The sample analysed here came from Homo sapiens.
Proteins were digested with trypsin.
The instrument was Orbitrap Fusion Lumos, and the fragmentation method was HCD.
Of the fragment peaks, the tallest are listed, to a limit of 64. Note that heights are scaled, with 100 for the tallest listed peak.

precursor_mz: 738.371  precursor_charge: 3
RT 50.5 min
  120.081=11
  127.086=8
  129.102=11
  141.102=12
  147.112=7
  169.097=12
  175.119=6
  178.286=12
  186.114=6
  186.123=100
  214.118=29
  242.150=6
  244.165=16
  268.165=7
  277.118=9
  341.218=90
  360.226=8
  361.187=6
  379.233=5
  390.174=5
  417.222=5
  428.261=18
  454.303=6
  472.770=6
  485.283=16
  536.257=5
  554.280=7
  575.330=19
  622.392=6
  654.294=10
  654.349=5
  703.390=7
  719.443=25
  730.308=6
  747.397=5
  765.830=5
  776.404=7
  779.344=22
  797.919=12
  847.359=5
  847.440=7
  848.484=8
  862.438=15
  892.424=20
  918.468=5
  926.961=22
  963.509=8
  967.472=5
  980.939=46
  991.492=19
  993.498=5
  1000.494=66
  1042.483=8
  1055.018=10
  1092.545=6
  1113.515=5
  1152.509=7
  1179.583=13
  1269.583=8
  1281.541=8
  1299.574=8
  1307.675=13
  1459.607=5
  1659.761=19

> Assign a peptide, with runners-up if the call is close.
{"NVFEETSVKSEDEPPALPPK": "99%"}

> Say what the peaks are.
120.081  imm F
129.102  y1-H2O
141.102  int. PA-CO
147.112  y1
169.097  int. PA
186.123  a2
214.118  b2
244.165  y2
277.118  int. FE
341.218  y3
360.226  y7²⁺
361.187  b3
379.233  int. PPAL
454.303  y4
622.392  y6
654.349  y12²⁺
719.443  y7
747.397  y14²⁺
797.919  y15²⁺
848.484  y8
862.438  y16²⁺
926.961  y17²⁺
963.509  y9
991.492  y18-H2O²⁺
1000.494  y18²⁺
1179.583  y11
1307.675  y12

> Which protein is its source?
Epidermal growth factor receptor substrate 15 (EPS15, P42566), residues 755 to 774.

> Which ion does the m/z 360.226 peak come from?
m/z 360.226 is assigned as y7²⁺, that is, the last 7 residues (PPALPPK), charge 2+.

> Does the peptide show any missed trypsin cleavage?
Count: 1. Location: after K9.

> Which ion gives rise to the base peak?
m/z 186.123 is assigned as a2, that is, the first 2 residues (NV), charge 1+, minus CO.